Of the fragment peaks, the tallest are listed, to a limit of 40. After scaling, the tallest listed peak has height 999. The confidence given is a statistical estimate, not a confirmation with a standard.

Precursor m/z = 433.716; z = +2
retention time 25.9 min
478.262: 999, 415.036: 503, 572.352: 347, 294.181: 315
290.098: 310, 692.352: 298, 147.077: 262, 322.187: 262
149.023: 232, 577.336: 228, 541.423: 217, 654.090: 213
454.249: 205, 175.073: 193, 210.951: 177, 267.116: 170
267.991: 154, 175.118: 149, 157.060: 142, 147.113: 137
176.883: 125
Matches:
* SSDVPSFK [almost certain]
Monoisotopic mass: 865.4181 Da
Share of listed intensity explained: 51%
Precursor neutral mass: 865.417 Da
Annotation: y4 (478.262) | y2 (294.181) | b3 (290.098) | y6 (692.352) | a2 (147.077) | y5 (577.336) | b2 (175.073) | b2-H2O (157.060) | y1 (147.113)

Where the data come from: Sample from Arabidopsis thaliana. For digestion, trypsin was used.